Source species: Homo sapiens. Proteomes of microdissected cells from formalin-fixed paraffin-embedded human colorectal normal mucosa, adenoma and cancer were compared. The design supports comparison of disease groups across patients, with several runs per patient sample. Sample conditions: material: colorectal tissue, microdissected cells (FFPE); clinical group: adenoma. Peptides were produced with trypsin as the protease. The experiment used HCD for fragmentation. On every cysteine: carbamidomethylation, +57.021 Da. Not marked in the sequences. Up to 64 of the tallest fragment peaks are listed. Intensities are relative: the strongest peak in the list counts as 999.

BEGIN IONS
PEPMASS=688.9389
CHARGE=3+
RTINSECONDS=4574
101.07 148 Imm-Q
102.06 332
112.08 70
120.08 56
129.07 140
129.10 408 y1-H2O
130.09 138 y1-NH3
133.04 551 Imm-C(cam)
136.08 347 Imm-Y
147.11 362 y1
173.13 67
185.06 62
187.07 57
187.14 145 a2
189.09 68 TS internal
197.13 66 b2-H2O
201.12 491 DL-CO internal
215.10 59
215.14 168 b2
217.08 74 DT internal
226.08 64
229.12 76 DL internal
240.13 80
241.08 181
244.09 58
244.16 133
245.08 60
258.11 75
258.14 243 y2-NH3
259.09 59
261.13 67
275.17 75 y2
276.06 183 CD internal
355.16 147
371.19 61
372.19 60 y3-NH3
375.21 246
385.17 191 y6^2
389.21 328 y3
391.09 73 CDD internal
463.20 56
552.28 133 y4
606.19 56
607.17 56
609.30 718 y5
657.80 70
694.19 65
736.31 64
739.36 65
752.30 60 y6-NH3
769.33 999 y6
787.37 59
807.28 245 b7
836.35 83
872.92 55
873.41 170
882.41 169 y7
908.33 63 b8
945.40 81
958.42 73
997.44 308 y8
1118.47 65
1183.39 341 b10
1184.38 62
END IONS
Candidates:
* ITSCDDDTCDLCGYNQK, 99%
Chemical formula: C80H125N23O35S3 | Calculated monoisotopic mass: 2063.7871 Da | Precursor error: +3.8 ppm | Matched intensity: 70% | From protein: Transmembrane channel-like protein 7 (TMC7, Q7Z402) | Protein positions: 466-482 | Species: Homo sapiens | Precursor neutral mass: 2063.795 Da | Residues whose order the peaks leave open: I1-T2, S3-D7